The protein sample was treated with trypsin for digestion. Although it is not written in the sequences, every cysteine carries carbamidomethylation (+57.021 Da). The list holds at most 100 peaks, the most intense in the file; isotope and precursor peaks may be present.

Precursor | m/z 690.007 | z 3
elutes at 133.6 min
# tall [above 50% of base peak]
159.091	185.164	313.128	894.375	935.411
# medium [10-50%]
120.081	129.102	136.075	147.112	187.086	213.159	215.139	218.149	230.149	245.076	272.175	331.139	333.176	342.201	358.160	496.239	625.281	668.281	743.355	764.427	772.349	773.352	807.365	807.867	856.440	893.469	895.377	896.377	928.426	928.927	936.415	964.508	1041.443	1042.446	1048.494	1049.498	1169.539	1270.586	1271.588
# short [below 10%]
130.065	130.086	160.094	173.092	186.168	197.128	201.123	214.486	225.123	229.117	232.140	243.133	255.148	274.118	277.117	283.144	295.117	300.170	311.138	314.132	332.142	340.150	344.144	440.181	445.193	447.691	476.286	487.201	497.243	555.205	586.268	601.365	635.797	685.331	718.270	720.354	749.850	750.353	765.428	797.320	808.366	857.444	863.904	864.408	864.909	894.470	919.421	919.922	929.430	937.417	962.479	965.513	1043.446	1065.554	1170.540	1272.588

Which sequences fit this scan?
VIEIDEVTKFPECFEGR
Probability correct: 0.99
Lower-ranked matches: none

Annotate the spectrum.
232.140 y2, 668.281 y5, 797.320 y6, 894.375 y7, 447.691 y7++, 1041.443 y8, 1169.539 y9, 1270.586 y10, 635.797 y10++, 685.331 y11++, 749.850 y12++, 807.365 y13++, 863.904 y14++, 928.426 y15++, 213.159 b2, 342.201 b3, 919.421 y15-H2O++, 185.164 a2, 340.150 EID-H2O internal, 344.144 DEV internal, 358.160 EID internal, 445.193 DEVT internal, 476.286 VTKF internal, 487.201 EIDE internal, 120.081 immonium F, 186.168 a2 isotope, 750.353 y12++ isotope, 807.867 y13++ isotope, 808.366 y13++ 2nd isotope, 864.408 y14++ isotope, 864.909 y14++ 2nd isotope, 895.377 y7 isotope, 896.377 y7 2nd isotope, 919.922 y15-H2O++ isotope, 928.927 y15++ isotope, 929.430 y15++ 2nd isotope, 1042.446 y8 isotope, 1043.446 y8 2nd isotope, 1170.540 y9 isotope, 1271.588 y10 isotope, 1272.588 y10 2nd isotope

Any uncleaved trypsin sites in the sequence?
1, namely after K9.

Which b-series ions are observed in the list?
b2 and b3.